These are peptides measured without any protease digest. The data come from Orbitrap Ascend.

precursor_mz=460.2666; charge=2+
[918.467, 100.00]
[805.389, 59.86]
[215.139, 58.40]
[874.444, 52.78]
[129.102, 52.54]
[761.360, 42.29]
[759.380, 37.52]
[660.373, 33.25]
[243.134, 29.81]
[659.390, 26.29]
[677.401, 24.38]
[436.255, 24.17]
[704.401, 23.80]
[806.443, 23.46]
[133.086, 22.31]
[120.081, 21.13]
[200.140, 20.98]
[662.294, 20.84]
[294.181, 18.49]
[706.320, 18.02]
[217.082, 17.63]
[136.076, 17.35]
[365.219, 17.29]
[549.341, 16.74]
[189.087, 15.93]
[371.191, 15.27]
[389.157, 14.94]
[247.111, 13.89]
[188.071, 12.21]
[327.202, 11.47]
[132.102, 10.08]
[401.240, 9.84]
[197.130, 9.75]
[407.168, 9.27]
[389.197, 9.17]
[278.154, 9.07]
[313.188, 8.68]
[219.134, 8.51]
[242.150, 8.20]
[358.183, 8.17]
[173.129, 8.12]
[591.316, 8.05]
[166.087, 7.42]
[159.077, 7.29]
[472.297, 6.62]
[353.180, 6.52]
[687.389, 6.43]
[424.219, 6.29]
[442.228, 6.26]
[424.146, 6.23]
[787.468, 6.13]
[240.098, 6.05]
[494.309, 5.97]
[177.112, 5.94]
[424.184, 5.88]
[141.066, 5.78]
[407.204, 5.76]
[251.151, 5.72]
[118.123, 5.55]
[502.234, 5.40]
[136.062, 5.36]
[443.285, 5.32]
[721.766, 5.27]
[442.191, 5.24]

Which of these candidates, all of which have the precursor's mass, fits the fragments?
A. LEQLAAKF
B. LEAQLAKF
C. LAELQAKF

Answer: A (LEQLAAKF). For the b and y ions, the match counts are 9 for A, 7 for B and 4 for C.

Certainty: firm
Ions assigned: y_1 = 166.087, y_2 = 294.181, y_3 = 365.219, y_4 = 436.255, y_5 = 549.341, y_6 = 677.401, y_7 = 806.443, b_2 = 243.134, b_3 = 371.191, y_6-NH3 = 660.373, b_3-H2O = 353.180, a_2 = 215.139, int. QLA = 313.188, int. EQLA = 442.228, immonium F = 120.081